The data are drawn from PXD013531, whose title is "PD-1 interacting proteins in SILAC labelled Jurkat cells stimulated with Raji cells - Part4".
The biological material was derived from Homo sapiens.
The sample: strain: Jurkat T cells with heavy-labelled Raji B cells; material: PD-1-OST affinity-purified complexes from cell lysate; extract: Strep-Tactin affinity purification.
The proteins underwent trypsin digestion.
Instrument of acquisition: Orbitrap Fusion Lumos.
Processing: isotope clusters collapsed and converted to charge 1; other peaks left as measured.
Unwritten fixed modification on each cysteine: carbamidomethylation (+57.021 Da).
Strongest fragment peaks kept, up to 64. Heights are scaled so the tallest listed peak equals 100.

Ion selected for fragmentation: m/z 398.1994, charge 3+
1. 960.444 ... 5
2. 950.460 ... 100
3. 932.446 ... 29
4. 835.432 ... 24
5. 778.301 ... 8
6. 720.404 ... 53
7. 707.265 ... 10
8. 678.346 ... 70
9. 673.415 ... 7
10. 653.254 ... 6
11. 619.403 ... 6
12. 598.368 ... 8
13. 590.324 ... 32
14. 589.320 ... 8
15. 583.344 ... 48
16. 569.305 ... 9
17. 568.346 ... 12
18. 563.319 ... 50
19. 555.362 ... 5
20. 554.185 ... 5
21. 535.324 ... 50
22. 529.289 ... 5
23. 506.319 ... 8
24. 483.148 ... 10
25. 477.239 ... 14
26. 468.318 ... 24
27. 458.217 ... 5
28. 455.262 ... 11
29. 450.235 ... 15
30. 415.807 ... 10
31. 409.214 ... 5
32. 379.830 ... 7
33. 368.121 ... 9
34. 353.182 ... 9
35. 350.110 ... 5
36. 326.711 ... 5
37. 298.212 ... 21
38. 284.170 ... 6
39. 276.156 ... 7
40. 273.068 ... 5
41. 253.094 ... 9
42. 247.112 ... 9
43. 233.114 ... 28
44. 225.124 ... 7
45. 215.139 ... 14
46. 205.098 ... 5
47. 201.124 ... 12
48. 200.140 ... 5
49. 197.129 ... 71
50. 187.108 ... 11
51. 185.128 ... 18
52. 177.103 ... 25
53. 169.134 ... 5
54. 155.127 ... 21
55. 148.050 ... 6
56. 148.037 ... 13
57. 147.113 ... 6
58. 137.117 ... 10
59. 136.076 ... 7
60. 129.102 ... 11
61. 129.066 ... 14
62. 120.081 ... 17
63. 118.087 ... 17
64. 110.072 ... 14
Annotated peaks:
950.460 y8
720.404 y6
583.344 y5
932.446 y8-H2O
835.432 y7
468.318 y4
298.212 y2
185.128 y1
110.072 imm(H)
215.139 a2
707.265 b6-H2O
483.148 DDHD internal
368.121 DDH internal
778.301 b7-H2O
225.124 b2-H2O
409.214 y7-H2O++
Best hit: EIDDHDAVLR[Label:13C(6)15N(4)]
Probability: 99%
Modified residues: a heavy SILAC label on R10 | Molecular formula: C43[13C]6H79N11[15N]4O19 | Matched intensity: 37% | Cleavages seen: 7 of 9 | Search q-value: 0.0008 | Taxon: Homo sapiens | Observed mass: 1191.576 Da | Order not fixed by the main ion series: E1-I2, A7-V8